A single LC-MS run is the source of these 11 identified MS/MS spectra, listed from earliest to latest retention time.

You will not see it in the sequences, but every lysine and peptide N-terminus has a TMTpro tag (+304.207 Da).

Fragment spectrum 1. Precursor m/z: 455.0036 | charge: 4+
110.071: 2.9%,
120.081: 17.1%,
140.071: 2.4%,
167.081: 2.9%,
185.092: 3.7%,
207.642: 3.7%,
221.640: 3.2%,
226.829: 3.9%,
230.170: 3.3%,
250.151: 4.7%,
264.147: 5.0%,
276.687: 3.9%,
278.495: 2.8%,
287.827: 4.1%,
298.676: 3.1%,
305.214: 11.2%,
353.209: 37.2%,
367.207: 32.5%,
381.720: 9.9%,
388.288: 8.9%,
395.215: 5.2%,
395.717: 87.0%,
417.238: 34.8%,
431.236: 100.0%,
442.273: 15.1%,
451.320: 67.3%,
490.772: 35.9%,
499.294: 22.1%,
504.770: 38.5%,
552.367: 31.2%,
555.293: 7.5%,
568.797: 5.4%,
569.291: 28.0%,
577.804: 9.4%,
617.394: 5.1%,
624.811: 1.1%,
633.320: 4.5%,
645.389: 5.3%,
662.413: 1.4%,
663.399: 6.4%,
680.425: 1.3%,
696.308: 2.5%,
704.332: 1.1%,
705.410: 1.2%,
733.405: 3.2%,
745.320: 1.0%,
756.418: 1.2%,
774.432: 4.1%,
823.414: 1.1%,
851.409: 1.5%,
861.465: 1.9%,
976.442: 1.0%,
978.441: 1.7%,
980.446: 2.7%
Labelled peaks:
451.320 y1
552.367 y2
276.687 y2(2+)
680.425 y3
442.273 b1
221.640 b1(2+)
499.294 b2
250.151 b2(2+)
298.676 b3(2+)
733.405 b4
367.207 b4(2+)
395.717 b5(2+)
264.147 b5(3+)
861.465 b6
431.236 b6(2+)
287.827 b6(3+)
504.770 b7(2+)
569.291 b8(2+)
633.320 b9(2+)
662.413 y3-H2O
663.399 y3-NH3
624.811 b9-NH3(2+)
705.410 a4
110.071 imm H
120.081 imm F
305.214 cleaved tag
Proposed sequence: HGPHGAFEQTK
How sure: 99%

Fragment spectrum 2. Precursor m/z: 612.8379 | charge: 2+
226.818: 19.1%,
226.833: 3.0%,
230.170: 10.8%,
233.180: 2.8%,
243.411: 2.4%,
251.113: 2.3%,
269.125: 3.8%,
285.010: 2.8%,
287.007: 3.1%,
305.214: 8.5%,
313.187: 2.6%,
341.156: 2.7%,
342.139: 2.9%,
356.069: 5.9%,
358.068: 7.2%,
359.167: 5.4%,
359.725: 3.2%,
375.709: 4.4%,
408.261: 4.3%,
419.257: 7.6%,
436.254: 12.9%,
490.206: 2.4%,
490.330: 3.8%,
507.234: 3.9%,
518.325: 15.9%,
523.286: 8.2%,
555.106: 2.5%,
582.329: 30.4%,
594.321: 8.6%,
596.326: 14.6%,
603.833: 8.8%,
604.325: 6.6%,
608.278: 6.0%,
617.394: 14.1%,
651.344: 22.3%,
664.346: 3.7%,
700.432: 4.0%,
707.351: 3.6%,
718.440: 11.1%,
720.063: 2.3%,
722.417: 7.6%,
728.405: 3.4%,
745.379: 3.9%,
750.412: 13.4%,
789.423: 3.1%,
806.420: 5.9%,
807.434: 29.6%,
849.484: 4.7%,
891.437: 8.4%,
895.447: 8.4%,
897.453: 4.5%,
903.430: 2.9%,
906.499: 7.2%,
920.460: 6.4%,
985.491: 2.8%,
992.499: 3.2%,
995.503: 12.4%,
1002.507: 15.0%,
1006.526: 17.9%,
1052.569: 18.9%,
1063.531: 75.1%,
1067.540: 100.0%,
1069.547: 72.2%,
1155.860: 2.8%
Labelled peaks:
507.234 y4
608.278 y5
707.351 y6
806.420 y7
419.257 b1
518.325 b2
617.394 b3
718.440 b4
849.484 b5
359.167 y3-NH3
490.206 y4-NH3
700.432 b4-H2O
490.330 a2
603.833 precursor-H2O(2+)
604.325 precursor-NH3(2+)
305.214 cleaved tag
Proposed sequence: NVVTMNSR
How sure: 90%

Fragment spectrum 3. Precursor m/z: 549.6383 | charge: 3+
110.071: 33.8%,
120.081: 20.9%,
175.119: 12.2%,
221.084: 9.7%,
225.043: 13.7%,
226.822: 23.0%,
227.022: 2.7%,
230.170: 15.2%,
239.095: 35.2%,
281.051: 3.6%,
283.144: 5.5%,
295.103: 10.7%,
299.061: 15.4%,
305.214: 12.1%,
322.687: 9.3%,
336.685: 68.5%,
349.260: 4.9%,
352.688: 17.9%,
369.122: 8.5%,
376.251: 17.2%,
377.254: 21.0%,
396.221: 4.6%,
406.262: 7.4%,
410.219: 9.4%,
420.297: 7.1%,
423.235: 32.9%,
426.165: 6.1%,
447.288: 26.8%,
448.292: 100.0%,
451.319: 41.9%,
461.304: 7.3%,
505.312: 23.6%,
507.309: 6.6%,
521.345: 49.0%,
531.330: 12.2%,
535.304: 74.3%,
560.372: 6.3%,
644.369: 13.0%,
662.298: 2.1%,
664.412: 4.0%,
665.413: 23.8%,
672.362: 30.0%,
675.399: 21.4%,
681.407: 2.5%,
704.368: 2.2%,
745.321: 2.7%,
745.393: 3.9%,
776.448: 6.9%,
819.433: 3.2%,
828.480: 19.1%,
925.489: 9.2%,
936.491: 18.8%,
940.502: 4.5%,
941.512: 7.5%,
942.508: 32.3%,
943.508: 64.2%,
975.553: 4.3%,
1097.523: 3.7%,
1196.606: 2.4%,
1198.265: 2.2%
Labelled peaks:
451.319 y1
665.413 y3
828.480 y4
975.553 y5
406.262 b1
535.304 b2
672.362 b3
336.685 b3(2+)
819.433 b4
410.219 b4(2+)
1097.523 b6
507.309 a2
644.369 a3
426.165 int FYD
110.071 imm H
120.081 imm F
305.214 cleaved tag
Proposed sequence: TEHFYDVK
How sure: 99%
Likely interfering peptide: GVVDTFR (2+), giving y1 175.119, y3 423.235, b2 461.304, b3 560.372, b4 675.399, b5 776.448

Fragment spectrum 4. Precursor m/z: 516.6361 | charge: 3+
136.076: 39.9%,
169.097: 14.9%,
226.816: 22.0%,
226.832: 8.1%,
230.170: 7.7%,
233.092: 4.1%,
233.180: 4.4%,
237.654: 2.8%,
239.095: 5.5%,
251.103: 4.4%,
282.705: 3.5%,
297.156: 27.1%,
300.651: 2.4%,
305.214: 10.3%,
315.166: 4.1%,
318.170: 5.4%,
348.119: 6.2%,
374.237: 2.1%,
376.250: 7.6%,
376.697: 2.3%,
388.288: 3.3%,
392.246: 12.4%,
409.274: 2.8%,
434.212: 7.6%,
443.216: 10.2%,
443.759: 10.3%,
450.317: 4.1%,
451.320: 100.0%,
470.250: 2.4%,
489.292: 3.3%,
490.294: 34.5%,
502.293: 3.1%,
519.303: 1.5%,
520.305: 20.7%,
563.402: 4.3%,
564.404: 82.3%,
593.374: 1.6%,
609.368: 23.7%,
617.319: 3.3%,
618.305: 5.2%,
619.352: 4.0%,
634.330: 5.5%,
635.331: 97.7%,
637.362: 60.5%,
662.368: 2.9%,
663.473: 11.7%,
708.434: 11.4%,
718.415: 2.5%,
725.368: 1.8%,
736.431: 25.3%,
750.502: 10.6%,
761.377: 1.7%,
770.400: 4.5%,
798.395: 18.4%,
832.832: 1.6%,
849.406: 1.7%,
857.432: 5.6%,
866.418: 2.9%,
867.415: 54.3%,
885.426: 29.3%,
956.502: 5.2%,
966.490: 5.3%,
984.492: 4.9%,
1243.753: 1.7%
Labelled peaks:
451.320 y1
564.404 y2
282.705 y2(2+)
663.473 y3
750.502 y4
392.246 b1
520.305 b2
635.331 b3
798.395 b4
885.426 b5
984.492 b6
502.293 b2-H2O
617.319 b3-H2O
618.305 b3-NH3
867.415 b5-H2O
966.490 b6-H2O
770.400 a4
857.432 a5
956.502 a6
233.092 int YS-H2O
251.103 int YS
136.076 imm Y
305.214 cleaved tag
Proposed sequence: SQDYSVIK
How sure: 99%

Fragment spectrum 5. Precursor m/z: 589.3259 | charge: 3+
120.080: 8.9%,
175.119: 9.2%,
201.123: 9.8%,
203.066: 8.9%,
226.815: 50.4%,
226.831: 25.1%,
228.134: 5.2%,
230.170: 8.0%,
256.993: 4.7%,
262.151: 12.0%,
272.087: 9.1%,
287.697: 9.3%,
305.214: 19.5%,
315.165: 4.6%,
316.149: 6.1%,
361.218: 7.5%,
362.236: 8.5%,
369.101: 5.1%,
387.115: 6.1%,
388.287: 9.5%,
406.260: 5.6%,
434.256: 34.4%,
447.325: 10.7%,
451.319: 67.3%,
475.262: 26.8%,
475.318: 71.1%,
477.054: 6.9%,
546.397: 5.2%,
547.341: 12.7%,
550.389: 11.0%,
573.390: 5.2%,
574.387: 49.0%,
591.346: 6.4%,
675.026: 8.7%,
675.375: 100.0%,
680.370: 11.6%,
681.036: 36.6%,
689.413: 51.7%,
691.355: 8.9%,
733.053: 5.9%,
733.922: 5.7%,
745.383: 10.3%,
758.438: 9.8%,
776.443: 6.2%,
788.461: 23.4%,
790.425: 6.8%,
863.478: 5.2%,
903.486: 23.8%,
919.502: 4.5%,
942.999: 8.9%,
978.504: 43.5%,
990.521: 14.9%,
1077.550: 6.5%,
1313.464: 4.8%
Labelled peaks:
175.119 y1
262.151 y2
361.218 y3
475.262 y4
675.375 y6
788.461 y7
903.486 y8
990.521 y9
1077.550 y10
362.236 b1
475.318 b2
574.387 b3
689.413 b4
776.443 b5
863.478 b6
978.504 b7
758.438 b5-H2O
447.325 a2
546.397 a3
201.123 int LS
203.066 int DS
228.134 int LN
315.165 int SLN
316.149 int SDL
305.214 cleaved tag
Proposed sequence: GLVDSSDLSLNVSR
How sure: 99%

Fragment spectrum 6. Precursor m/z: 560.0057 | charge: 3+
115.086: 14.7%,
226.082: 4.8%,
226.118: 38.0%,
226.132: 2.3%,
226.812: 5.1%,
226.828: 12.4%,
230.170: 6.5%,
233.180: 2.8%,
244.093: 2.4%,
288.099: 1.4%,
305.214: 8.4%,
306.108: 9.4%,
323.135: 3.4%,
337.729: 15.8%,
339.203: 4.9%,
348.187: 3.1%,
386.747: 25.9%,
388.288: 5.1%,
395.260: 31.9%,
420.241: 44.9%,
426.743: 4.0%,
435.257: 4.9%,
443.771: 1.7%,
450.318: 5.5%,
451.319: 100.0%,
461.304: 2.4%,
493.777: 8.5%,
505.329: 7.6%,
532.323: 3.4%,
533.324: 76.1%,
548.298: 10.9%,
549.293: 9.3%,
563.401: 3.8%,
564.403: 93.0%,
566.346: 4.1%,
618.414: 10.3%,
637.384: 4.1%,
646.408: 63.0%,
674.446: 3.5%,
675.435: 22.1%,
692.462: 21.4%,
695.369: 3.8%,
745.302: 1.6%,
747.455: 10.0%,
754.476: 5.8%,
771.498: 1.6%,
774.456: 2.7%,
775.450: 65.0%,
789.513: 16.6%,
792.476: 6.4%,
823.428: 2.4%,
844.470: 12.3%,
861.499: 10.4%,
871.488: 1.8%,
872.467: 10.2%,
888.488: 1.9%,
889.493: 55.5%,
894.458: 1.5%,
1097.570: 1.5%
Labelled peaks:
451.319 y1
564.403 y2
692.462 y3
789.513 y4
395.260 y4(2+)
420.241 b1
533.324 b2
646.408 b3
775.450 b4
889.493 b5
674.446 y3-H2O
675.435 y3-NH3
771.498 y4-H2O
386.747 y4-NH3(2+)
443.771 y5-NH3(2+)
871.488 b5-H2O
872.467 b5-NH3
1097.570 b7-NH3
505.329 a2
618.414 a3
747.455 a4
861.499 a5
226.082 int EN-H2O
226.118 int PQ
244.093 int EN
339.203 int PQL
305.214 cleaved tag
Proposed sequence: DLLENPQLK
How sure: 99%
Likely interfering peptide: DAGFQAFADK (3+), giving b3 548.298, y2 566.346, y3 637.384, b4 695.369, b5 823.428, b6 894.458

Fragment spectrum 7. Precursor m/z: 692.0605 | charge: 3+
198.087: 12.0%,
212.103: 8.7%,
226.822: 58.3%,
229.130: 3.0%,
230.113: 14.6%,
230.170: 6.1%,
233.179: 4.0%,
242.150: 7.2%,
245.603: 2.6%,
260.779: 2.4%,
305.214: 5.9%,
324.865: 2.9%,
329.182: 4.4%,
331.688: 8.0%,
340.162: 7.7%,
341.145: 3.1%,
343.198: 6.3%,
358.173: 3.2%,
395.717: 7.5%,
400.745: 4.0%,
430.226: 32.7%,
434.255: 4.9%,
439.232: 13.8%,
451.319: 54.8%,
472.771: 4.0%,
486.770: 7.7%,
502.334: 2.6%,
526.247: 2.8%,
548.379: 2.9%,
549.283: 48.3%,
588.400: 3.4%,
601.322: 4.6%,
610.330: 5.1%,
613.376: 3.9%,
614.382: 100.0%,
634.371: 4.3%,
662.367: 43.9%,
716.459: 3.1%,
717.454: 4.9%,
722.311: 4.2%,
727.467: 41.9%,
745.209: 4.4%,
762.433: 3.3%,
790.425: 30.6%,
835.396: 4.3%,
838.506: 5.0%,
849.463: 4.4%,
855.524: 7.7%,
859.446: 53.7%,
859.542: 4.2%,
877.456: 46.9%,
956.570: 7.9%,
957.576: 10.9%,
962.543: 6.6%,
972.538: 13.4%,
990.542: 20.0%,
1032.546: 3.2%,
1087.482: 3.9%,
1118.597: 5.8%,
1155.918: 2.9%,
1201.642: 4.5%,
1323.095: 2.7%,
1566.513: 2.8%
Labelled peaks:
451.319 y1
614.382 y2
727.467 y3
855.524 y4
956.570 y5
434.255 b1
549.283 b2
662.367 b3
790.425 b4
877.456 b5
990.542 b6
1118.597 b7
859.446 b5-H2O
972.538 b6-H2O
1201.642 b8-H2O
634.371 a3
762.433 a4
849.463 a5
962.543 a6
212.103 int QT-H2O
230.113 int QT
242.150 int IQ
329.182 int IQS
340.162 int QTQ-H2O
343.198 int IQT
358.173 int QTQ
430.226 int SIQT
305.214 cleaved tag
Proposed sequence: EDIQSIQTQLYK
How sure: 99%

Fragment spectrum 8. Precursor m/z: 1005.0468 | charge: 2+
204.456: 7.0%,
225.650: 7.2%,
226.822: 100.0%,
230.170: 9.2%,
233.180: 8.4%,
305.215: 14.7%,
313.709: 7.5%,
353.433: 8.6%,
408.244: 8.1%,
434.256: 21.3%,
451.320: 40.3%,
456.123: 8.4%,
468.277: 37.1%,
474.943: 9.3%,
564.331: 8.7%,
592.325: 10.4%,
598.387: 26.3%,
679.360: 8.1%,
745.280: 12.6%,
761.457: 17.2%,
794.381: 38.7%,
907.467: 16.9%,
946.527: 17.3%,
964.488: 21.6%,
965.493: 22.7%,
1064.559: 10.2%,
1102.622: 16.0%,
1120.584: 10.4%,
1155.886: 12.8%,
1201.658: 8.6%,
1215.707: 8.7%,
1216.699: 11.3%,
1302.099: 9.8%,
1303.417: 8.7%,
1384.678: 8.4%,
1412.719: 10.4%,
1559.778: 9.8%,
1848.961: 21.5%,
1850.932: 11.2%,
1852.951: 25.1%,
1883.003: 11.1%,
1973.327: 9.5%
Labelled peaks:
451.320 y1
598.387 y2
761.457 y3
946.527 y6
1102.622 y8
1215.707 y9
434.256 b1
592.325 b3
679.360 b4
794.381 b5
907.467 b6
964.488 b7
1120.584 b9
564.331 a3
305.215 cleaved tag
965.493 b7 13C
Proposed sequence: ESASDLGVGGAYFK
How sure: 99%

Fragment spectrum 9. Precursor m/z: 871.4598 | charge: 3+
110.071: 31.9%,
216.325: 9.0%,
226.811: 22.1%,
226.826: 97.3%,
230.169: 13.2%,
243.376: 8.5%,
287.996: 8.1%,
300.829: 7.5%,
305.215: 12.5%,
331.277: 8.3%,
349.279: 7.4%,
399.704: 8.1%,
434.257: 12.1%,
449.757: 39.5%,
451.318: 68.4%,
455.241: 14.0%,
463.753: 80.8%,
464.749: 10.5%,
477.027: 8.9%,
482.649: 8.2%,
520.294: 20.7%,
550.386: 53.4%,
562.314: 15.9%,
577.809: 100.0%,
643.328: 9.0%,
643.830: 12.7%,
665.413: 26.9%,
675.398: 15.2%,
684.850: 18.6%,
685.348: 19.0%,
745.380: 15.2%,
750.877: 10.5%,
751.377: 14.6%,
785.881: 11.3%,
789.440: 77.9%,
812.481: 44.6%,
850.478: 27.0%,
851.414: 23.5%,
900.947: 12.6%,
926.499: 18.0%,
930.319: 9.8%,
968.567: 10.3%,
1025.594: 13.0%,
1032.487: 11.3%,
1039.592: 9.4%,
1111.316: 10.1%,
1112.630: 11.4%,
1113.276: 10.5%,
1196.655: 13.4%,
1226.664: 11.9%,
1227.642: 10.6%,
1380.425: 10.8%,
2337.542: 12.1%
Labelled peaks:
451.318 y1
550.386 y2
665.413 y3
812.481 y4
968.567 y6
1025.594 y7
1112.630 y8
1226.664 y9
434.257 b1
562.314 b2
675.398 b3
789.440 b4
926.499 b5
463.753 b5(2+)
520.294 b6(2+)
577.809 b7(2+)
643.328 b8(2+)
750.877 b10(2+)
851.414 b13(2+)
900.947 b14(2+)
455.241 b5-NH3(2+)
684.850 b9-H2O(2+)
785.881 b11-NH3(2+)
110.071 imm H
305.215 cleaved tag
643.830 b8(2+) 13C
685.348 b9-H2O(2+) 13C
751.377 b10(2+) 13C
Proposed sequence: EQLNHIDMTNSGGVFDVK
How sure: 99%

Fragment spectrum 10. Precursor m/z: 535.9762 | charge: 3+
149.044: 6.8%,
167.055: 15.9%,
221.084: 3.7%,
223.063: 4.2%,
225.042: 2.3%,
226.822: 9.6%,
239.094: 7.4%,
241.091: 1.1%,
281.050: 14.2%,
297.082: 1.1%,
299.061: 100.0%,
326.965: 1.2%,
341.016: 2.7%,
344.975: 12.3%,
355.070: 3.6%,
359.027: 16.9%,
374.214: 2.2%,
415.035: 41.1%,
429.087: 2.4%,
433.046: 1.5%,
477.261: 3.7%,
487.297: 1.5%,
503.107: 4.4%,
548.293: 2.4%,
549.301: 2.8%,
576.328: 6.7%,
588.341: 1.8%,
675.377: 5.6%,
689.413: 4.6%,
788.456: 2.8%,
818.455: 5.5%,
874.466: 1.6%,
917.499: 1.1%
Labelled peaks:
374.214 y3
487.297 y4
588.341 y5
675.377 y6
788.456 y7
917.499 y8
477.261 b2
576.328 b3
689.413 b4
818.455 b5
Proposed sequence: GDVLEISTLAQR
How sure: 90%

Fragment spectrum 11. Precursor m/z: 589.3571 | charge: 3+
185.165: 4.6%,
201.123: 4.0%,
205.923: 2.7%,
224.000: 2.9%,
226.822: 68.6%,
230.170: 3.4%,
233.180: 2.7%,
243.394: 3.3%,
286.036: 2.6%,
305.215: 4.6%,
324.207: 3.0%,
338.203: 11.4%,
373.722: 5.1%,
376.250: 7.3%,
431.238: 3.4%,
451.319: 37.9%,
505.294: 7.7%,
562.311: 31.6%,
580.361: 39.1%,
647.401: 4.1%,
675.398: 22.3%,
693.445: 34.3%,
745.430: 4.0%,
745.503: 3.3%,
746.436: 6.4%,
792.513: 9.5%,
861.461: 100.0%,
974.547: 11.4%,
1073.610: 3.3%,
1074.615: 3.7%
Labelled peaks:
451.319 y1
580.361 y2
693.445 y3
792.513 y4
376.250 b1
505.294 b2
562.311 b3
675.398 b4
746.436 b5
861.461 b6
974.547 b7
1073.610 b8
647.401 a4
305.215 cleaved tag
1074.615 b8 13C
Proposed sequence: AEGIADIVLEK
How sure: 99%

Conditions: Sampled organism(s): Bdellovibrio bacteriovorus HD100. Sample conditions: strain: HD100 and K-12 MG1655; material: cell pellet; genotype: wild type; medium: Ca/HEPES buffer. Proteins were digested with trypsin. Instrument for these spectra: Orbitrap Fusion Lumos.